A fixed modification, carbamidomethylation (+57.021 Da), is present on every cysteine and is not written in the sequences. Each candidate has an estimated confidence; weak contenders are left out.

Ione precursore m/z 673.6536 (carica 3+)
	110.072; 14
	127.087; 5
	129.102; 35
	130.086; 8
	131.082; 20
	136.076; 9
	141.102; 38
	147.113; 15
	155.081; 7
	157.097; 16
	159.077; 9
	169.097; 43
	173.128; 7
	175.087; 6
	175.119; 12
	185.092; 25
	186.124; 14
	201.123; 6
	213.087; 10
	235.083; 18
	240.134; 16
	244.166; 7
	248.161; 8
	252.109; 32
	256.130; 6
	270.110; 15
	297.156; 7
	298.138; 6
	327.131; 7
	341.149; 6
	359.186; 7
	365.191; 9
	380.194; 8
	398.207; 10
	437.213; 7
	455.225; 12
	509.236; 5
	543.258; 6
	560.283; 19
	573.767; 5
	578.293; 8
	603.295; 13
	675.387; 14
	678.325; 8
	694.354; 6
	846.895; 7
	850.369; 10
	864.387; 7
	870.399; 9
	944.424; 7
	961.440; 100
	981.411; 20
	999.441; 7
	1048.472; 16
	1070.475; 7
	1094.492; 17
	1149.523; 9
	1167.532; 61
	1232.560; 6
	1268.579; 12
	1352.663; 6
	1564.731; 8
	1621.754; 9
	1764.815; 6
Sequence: SAPAAGPDGKPAEYEW[Oxidation]QTK - favoured
Observed mass: 2017.939 Da
Annotated peaks:
129.102  y1-H2O
130.086  y1-NH3
131.082  a2
136.076  imm Y
147.113  y1
159.077  b2
240.134  APA internal
248.161  y2
256.130  b3
270.110  GPD internal
297.156  PAAG internal
298.138  PAE internal
327.131  GPDG internal
380.194  b5-H2O
398.207  b5
437.213  b6-H2O
455.225  b6
509.236  PAAGPD internal
560.283  y4-H2O
578.293  y4
846.895  y15²⁺
870.399  y6
999.441  y7
1070.475  y8
1149.523  y9-H2O
1167.532  y9
1564.731  y13
1621.754  y14

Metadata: The study covers Spodoptera frugiperda and Trichoplusia ni. Conditions of this sample: strain: Sf21; material: cells; extract: tryptic peptides, high pH reversed-phase prefractionated; method: MaxQuant Andromeda peak list, HCD FTMS. Peptides were generated by digestion with trypsin. Charge deconvolution was applied to those fragments whose charge was readable.